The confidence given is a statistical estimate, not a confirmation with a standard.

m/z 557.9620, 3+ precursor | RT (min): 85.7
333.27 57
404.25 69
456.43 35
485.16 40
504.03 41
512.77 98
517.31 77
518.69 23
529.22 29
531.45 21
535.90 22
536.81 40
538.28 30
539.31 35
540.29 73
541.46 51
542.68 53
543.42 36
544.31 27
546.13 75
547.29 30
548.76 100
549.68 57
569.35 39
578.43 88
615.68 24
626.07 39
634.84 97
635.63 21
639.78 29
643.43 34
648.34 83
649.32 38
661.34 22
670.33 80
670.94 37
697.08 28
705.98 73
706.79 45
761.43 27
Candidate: GRNPATGQEIMIAASR
Reliability: 90%
Runners-up: -
Modified residues: none
Molecular formula: C68H118N24O23S
Calculated monoisotopic mass: 1670.8522 Da
Mass error: +7.1 ppm
Bonds covered: 7 of 15
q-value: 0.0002
From protein: DNA-binding protein HU (BAE27_06535, A0A1E7YVE8)
Location: 60-75
Organism: Acidithiobacillus caldus
Fragment ions:
333.27 57 y3
404.25 69 y4
456.43 35 b9^2
485.16 40 unassigned
504.03 41 unassigned
512.77 98 b10^2
517.31 77 y5
518.69 23 unassigned
529.22 29 unassigned
531.45 21 unassigned
535.90 22 unassigned
536.81 40 unassigned
538.28 30 y10^2
539.31 35 unassigned
540.29 73 unassigned
541.46 51 unassigned
542.68 53 unassigned
543.42 36 unassigned
544.31 27 unassigned
546.13 75 unassigned
547.29 30 unassigned
548.76 100 unassigned
549.68 57 unassigned
569.35 39 unassigned
578.43 88 b11^2
615.68 24 unassigned
626.07 39 unassigned
634.84 97 b12^2
635.63 21 unassigned
639.78 29 unassigned
643.43 34 unassigned
648.34 83 y6
649.32 38 y6 iso1
661.34 22 b13-H2O^2
670.33 80 b13^2
670.94 37 unassigned
697.08 28 b14-H2O^2
705.98 73 b14^2
706.79 45 unassigned
761.43 27 y7

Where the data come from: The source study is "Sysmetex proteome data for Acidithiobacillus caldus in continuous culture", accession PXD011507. The material is from Acidithiobacillus caldus. Recorded for this sample: strain: DSM 8584; genome: GCF_000175575.2; setting: axenic continuous culture, 38 °C; medium: Mackintosh basal salt medium with 5 mM potassium tetrathionate, pH 2.0. The proteins had been digested by trypsin. Mass spectrometer LTQ Orbitrap Elite, fragmentation CID. Fragments were measured at unit resolution, so match them within 0.5 m/z.